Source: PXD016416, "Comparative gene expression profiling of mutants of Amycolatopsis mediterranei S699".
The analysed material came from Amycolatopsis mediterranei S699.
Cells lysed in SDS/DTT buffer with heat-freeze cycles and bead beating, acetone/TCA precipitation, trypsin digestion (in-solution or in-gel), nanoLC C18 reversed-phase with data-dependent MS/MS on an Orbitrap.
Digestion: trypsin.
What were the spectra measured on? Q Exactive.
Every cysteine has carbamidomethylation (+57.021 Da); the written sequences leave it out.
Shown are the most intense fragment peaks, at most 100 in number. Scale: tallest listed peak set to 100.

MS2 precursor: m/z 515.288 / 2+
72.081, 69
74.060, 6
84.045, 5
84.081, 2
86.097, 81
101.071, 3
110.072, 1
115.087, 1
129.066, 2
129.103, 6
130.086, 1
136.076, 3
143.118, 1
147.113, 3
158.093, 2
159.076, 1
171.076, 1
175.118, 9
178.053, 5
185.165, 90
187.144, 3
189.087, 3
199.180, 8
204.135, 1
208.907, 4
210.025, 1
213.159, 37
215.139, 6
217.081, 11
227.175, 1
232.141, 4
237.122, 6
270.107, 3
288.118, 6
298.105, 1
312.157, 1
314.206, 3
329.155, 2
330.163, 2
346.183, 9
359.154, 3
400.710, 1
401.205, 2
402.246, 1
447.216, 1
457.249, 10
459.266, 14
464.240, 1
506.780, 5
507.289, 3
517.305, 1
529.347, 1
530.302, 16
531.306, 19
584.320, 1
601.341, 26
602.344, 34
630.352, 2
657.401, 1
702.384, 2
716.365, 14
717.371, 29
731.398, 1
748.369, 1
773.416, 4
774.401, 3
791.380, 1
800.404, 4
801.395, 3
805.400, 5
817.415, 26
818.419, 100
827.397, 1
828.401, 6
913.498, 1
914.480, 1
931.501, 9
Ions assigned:
y1 175.118
y2 232.141
y3 346.183
y4 459.266
y5 530.302
y6 601.341
y7 716.365
y8 817.415
b2 213.159
b3 314.206
y1-NH3 158.093
y3-NH3 329.155
a2 185.165
int LT-CO 187.144
int TD-CO 189.087
int LT 215.139
int TD 217.081
int TDA-H2O 270.107
int TDA 288.118
int LTD-H2O 312.157
int LTD 330.163
int TDAA 359.154
int LTDA 401.205
imm. V 72.081
imm. T 74.060
imm. L/I 86.097
Peptide: VLTDAAINGR, 0.99
PTMs: none
Formula: C43H76N14O15
Theoretical neutral mass: 1028.5615 Da
Matched intensity: 59%
Bonds covered: 8 of 9
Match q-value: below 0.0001
Neutral mass: 1028.561 Da